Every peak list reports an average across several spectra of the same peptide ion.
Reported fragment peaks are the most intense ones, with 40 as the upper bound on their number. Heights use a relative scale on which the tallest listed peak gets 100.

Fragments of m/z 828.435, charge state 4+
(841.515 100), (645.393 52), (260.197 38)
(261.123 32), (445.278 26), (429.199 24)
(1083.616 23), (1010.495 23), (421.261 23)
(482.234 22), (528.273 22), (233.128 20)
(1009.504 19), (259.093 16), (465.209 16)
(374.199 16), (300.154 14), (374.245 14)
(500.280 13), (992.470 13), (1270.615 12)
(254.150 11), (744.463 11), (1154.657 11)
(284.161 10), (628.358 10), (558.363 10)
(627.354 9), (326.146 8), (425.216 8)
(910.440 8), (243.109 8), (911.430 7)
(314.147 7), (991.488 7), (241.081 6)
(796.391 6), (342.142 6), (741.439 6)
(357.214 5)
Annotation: 260.197 [y2 +LK], 374.245 [y3 +N], 445.278 [y4 +A], 558.363 [y5 +L], 645.393 [y6 +S], 744.463 [y7 +V], 841.515 [y8 +P], 421.261 [y8^2], 1083.616 [y11 +GGQ], 1154.657 [y12 +A], 300.154 [b3 +GIE], 429.199 [b4 +E], 528.273 [b5 +V], 796.391 [b8 +GPN], 910.440 [b9 +N], 1009.504 [b10 +V], 357.214 [y3-NH3], 991.488 [b10-H2O], 992.470 [b10-NH3], 500.280 [a5], 233.128 [internal PY-CO], 241.081 [internal EE-H2O], 243.109 [internal GGQ], 254.150 [internal VGP], 259.093 [internal EE], 261.123 [internal PY], 284.161 [internal PVS], 314.147 [internal AGGQ], 326.146 [internal PNN], 425.216 [internal PNNV], 911.430 [b9 iso1], 1010.495 [b10 iso1]
Peptide call: GIEEVGPNNVPYIVATITSN[+0.9840]SAGGQPVSLANLK, probability 55%; alternatively GIEEVGPNN[+0.9840]VPYIVATITSNSAGGQPVSLANLK, probability 30%
The site of the modification is ambiguous.

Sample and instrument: The sample under study is from Escherichia coli. Frag. method: HCD.